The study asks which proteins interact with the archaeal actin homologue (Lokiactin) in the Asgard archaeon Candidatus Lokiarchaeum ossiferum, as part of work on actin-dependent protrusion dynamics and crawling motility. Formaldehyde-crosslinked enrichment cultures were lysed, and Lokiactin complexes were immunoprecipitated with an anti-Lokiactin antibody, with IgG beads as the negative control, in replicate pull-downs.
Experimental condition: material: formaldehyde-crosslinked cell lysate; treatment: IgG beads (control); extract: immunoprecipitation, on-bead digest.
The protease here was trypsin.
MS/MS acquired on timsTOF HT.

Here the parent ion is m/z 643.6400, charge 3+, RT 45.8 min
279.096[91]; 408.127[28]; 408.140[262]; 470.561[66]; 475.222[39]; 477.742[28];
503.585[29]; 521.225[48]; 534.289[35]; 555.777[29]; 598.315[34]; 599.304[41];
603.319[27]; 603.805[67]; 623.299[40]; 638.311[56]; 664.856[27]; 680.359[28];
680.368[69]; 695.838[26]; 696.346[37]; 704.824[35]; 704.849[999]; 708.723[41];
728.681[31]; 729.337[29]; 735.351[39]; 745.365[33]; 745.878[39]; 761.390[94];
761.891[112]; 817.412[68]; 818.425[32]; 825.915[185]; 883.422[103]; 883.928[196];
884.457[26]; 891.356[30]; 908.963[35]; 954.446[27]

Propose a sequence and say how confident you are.
YDEIPDELHHAFDTVK - 99%

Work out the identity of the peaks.
680.36 (y_6) | 817.41 (y_7) | 477.74 (y_8++) | 534.29 (y_9++) | 704.85 (y_12++) | 761.39 (y_13++) | 825.92 (y_14++) | 883.42 (y_15++) | 279.10 (b_2) | 408.14 (b_3) | 521.23 (b_4) | 695.84 (y_12-H2O++) | 696.35 (y_12-NH3++) | 761.89 (y_13++ M+1) | 883.93 (y_15++ M+1)

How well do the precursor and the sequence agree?
Error +1.5 ppm vs. calculated m/z 643.6390.

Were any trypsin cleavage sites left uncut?
Count: 0.